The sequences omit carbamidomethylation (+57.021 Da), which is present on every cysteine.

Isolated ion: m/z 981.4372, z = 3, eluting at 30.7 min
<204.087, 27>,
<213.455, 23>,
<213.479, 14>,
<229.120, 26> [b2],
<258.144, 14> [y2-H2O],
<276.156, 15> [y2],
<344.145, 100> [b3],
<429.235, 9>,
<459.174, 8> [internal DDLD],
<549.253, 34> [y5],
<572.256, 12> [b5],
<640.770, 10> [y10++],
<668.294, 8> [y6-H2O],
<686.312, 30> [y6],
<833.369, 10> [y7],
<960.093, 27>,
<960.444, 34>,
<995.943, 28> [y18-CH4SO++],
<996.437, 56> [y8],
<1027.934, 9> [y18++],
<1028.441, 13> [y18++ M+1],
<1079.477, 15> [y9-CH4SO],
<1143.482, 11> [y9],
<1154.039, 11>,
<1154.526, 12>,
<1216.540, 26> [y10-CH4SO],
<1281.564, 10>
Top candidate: LDDLDTSKGECSGGKVHM[+15.9949]YFHSGEEK, probable
Mods: oxidation on M18
Chemical formula: C123H188N34O46S2
Matched intensity: 72%
Cleavages seen: 11 of 25
Stretches of unproven order: L1-D2, L4-D5, T6-K8, G9-V16, S22-E24, E25-K26

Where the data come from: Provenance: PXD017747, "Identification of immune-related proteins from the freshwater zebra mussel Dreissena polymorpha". The biological material was derived from Dreissena polymorpha. Proteolysis was carried out with trypsin. The experiment used Q Exactive HF as its mass spectrometer.